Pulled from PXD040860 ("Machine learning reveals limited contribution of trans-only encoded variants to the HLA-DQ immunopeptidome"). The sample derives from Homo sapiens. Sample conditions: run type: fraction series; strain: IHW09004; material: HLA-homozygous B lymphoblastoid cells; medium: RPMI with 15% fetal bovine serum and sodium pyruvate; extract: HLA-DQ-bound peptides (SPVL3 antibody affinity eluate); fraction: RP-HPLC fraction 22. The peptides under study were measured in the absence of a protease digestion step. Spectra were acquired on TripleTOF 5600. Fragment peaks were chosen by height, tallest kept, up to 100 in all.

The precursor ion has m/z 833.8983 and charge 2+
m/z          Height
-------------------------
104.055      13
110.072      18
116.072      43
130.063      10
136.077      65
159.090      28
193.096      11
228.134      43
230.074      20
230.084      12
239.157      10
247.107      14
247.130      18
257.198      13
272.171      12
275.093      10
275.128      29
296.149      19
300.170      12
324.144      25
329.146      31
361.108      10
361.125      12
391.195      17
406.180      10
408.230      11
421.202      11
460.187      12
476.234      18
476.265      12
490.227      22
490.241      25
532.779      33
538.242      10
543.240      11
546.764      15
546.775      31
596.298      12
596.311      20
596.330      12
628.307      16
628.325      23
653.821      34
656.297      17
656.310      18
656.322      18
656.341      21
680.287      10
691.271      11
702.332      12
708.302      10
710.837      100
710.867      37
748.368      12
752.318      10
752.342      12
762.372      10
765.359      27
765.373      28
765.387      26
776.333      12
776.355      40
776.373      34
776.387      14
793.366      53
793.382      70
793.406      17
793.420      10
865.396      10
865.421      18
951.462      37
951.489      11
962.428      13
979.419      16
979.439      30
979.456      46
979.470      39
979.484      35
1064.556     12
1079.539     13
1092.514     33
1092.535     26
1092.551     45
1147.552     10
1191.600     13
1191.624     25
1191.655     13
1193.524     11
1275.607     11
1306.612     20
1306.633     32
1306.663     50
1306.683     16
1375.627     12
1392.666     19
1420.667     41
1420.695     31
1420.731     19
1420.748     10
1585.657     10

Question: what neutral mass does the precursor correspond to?
1665.782 Da, which is the difference m/z − 1.00728 multiplied by 2.

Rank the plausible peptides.
LNYQHHWIVDNMP
Match probability: 99%

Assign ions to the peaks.
104.055,imm. M
110.072,imm. H
116.072,y1+
136.077,imm. Y
159.090,imm. W
228.134,b2+
247.107,y2+
329.146,int VDN
391.195,b3+
460.187,int VDNM
490.227,b7++
546.775,b8++
596.311,b9++
653.821,b10++
656.310,b5+
702.332,b11-NH3++
710.837,b11++
765.373,a6+
776.355,b12++
793.366,b6+
962.428,b7-NH3+
979.456,b7+
1092.535,b8+
1191.600,b9+
1306.633,b10+
1392.666,a11+
1420.667,b11+

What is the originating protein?
Transmembrane 9 superfamily member 2 (TM9SF2, Q99805), residues 148 to 160.

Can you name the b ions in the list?
b2, b3, b5, b6, b7, b8, b9, b10, b11 and b12.

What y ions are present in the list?
y1 and y2.

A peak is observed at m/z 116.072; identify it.
m/z: 116.072 | Ion: y1+ | Description: the last residue (P), charge 1+